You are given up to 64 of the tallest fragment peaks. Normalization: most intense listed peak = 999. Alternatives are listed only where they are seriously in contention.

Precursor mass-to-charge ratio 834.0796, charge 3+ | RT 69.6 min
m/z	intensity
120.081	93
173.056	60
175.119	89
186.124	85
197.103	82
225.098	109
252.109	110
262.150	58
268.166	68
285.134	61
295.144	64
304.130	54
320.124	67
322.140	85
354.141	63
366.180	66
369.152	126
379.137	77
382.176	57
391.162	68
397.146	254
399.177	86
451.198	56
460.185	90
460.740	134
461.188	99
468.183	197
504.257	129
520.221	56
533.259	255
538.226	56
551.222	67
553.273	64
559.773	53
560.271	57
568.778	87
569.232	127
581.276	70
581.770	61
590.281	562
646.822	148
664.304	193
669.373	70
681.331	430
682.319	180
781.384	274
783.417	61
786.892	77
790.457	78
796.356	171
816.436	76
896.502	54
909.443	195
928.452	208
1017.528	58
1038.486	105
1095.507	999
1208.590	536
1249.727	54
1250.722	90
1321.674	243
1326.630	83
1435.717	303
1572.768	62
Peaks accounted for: 175.119 is y1 | 262.150 is y2 | 553.273 is y4 | 681.331 is y5 | 796.356 is y6 | 909.443 is y7 | 1038.486 is y8 | 1095.507 is y9 | 1208.590 is y10 | 1321.674 is y11 | 1435.717 is y12 | 1572.768 is y13 | 786.892 is y13(2+) | 173.056 is b1 | 397.146 is b3 | 468.183 is b4 | 569.232 is b5 | 682.319 is b6 | 781.384 is b7 | 928.452 is b8 | 533.259 is b9(2+) | 590.281 is b10(2+) | 646.822 is b11(2+) | 379.137 is b3-H2O | 551.222 is b5-H2O | 664.304 is b6-H2O | 581.276 is b10-H2O(2+) | 581.770 is b10-NH3(2+) | 369.152 is a3 | 197.103 is int. SH-CO | 225.098 is int. SH | 252.109 is int. HN | 285.134 is int. FH | 399.177 is int. FHN | 120.081 is imm. F
Candidates, best first:
1. [Carbamyl]-ESHATLVFHNLLGEIDQQYSR: confident, 99%
Modifications: carbamylation on the N-terminus
Calculated monoisotopic mass: 2499.2143 Da
Mass error: +1.1 ppm
Taxon: Homo sapiens
Neutral mass: 2499.217 Da

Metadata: The sample is from Homo sapiens. Sample details: clinical group: histologically normal; time: adult; material: CD4+ T cells; extract: basic reversed-phase peptide fractionation; method: basic reversed-phase fractionation, LTQ Orbitrap Elite; fraction: 14. Digestion: trypsin. The peptide ions were fragmented by HCD.